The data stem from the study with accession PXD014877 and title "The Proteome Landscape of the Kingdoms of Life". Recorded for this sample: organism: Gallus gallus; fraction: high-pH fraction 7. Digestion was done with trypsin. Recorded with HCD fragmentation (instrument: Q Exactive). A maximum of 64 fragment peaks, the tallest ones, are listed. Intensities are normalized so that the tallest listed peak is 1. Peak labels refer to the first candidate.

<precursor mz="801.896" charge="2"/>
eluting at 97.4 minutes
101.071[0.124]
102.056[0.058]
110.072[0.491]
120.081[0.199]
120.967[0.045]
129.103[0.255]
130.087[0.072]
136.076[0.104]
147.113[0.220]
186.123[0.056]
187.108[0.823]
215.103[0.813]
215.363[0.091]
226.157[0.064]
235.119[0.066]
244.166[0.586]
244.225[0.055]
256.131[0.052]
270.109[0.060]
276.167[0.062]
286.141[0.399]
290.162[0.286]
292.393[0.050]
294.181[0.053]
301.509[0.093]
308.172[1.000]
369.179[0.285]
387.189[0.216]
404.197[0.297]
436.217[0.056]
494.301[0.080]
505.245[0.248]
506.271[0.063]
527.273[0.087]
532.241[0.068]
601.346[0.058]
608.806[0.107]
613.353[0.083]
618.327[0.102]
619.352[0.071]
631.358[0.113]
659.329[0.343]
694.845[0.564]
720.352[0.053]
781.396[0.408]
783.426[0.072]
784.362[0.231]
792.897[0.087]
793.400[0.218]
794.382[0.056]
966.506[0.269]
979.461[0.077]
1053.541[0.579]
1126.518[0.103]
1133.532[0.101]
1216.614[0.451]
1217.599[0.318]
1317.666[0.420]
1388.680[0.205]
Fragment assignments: y1 147.113, y2 244.166, y3 404.197, y4 505.245, y5 618.327, y6 781.396, y7 966.506, y8 1053.541, y8^2 527.273, y9 1216.614, y9^2 608.806, y10 1317.666, y10^2 659.329, y11 1388.680, y11^2 694.845, b2 215.103, b3 286.141, b4 387.189, y1-H2O 129.103, y1-NH3 130.087, y2-H2O 226.157, b4-H2O 369.179, b5-H2O 532.241, a2 187.108, parent-H2O^2 792.897, int YSK(cam) 436.217, imm Y 136.076
Possible sequences: {"DVATYSK(cam)YLTC(cam)PK": "90%"}
Source protein: Desmoplakin spectrin-like domain-containing protein (LOC107050955, A0A8V0Y0I0)
Residues: 2480-2492